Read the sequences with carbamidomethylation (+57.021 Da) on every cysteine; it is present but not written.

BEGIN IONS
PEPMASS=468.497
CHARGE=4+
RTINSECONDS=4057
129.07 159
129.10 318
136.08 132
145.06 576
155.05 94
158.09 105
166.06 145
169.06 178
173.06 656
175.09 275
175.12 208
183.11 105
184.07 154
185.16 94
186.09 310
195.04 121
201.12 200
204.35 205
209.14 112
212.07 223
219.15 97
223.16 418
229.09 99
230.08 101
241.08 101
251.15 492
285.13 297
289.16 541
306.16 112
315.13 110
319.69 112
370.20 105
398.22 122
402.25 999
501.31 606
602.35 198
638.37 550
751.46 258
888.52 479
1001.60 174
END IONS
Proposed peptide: DGGQEVFHIHIHVLGGR
Match probability: 0.99
Not ruled out: n/a
Formula: C83H127N27O23
Share of listed intensity explained: 72%
Bonds covered: 10 of 16
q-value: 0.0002
Measured neutral mass: 1869.959 Da
Stretches of unproven order: D1-G2, Q4-H8
Fragment ions: y1 at 175.12, y3 at 289.16, y4 at 402.25, y5 at 501.31, y6 at 638.37, y6^2 at 319.69, y7 at 751.46, y8 at 888.52, y9 at 1001.60, b2 at 173.06, b3 at 230.08, y1-NH3 at 158.09, b2-H2O at 155.05, b3-H2O at 212.07, a2 at 145.06, internal GQ at 186.09, internal HI-CO at 223.16, internal HI at 251.15, internal FH at 285.13, internal GQE at 315.13, internal FHI at 398.22

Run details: The peptides result from digestion with trypsin. The spectra were recorded on Q Exactive.